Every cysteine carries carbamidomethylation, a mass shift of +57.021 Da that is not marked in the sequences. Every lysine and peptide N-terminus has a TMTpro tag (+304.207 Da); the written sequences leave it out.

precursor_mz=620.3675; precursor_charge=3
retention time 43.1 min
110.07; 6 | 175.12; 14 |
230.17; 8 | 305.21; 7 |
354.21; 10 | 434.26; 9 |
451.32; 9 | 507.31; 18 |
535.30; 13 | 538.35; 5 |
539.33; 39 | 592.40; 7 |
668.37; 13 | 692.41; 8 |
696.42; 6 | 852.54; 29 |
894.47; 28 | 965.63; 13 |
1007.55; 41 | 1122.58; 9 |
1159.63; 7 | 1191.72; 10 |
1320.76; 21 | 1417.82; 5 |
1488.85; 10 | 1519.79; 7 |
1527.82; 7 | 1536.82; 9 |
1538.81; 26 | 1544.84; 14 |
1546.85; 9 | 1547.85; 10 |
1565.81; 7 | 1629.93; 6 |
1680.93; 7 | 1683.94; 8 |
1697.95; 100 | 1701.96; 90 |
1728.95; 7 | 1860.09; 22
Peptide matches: {"KDLPEEPAPVR": "99%"}
PTMs: only the fixed ones | Theoretical neutral mass: 1858.0809 Da | Explained intensity: 37% | Neutral mass: 1858.081 Da
Peak labels: 1007.55: y9, 539.33: y5, 852.54: b2, 894.47: y8, 1320.76: b6, 175.12: y1, 965.63: b3, 668.37: y6, 354.21: y3-17, 1488.85: b8, 1191.72: b5, 1122.58: y10, 305.21: whole tag, 1417.82: b7

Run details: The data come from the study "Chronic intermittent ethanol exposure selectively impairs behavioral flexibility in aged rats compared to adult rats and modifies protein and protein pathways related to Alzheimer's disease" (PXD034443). Origin (species): Rattus norvegicus. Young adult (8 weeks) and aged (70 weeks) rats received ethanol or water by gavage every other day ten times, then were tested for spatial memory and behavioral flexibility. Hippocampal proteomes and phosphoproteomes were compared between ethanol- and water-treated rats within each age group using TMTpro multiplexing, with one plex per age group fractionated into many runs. Proteolytic enzyme: trypsin. Instrument = Q Exactive HF.